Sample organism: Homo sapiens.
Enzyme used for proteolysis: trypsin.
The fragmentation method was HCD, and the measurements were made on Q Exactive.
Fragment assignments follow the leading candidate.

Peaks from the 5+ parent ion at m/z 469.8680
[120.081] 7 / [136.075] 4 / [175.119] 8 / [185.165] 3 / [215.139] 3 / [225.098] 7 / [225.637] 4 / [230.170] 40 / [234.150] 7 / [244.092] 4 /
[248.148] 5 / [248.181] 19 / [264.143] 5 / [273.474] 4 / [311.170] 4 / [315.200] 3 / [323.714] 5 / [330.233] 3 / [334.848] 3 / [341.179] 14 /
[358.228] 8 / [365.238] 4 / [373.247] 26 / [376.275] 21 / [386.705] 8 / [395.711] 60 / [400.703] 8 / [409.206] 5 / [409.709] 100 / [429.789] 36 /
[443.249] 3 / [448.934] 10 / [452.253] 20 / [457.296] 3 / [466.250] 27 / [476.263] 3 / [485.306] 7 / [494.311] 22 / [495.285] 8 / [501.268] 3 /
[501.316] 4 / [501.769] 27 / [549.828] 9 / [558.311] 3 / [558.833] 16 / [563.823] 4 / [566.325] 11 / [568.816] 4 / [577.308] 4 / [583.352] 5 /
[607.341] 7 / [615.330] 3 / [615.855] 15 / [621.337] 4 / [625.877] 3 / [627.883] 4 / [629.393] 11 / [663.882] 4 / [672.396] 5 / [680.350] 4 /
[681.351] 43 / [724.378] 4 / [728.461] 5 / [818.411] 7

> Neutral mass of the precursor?
The expression (m/z − 1.00728) × 5 evaluates to 2344.304 Da.

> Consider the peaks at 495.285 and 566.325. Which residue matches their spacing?
The peaks are 71.040 apart, matching alanine (A) with residue mass 71.037.

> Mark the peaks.
230.17 -> cleaved tag; 244.09 -> int NE; 248.15 -> b2++; 273.47 -> b5+++; 311.17 -> b6+++; 315.20 -> y3-NH3++; 323.71 -> y3++; 330.23 -> a1; 334.85 -> b7+++; 341.18 -> b4++; 358.23 -> b1; 373.25 -> y4++; 376.28 -> y1; 400.70 -> b5-H2O++; 409.71 -> b5++; 429.79 -> y5++; 466.25 -> b6++; 485.31 -> y6-H2O++; 494.31 -> y6++; 495.29 -> b2; 501.77 -> b7++; 549.83 -> y7-H2O++; 558.31 -> b8++; 558.83 -> y7++; 566.33 -> b3; 607.34 -> y8-NH3++; 615.33 -> b9++; 615.86 -> y8++; 629.39 -> y3-NH3; 663.88 -> y9-NH3++; 672.40 -> y9++; 681.35 -> b4; 728.46 -> y4-NH3; 818.41 -> b5

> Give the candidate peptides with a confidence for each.
* [TMT6plex]-QHADHLALNEEIVNRK[TMT6plex] | confident, 99%

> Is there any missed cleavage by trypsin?
Cleavage did not occur after R15; the total is 1.

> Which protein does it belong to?
Isoform 2 of Microtubule-actin cross-linking factor 1, isoforms 1/2/3/4/5 (MACF1, Q9UPN3-2), residues 3534 to 3549 (other genes whose proteins hold it: 1).

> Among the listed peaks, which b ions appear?
b1, b2, b3, b4, b5, b6, b7, b8 and b9.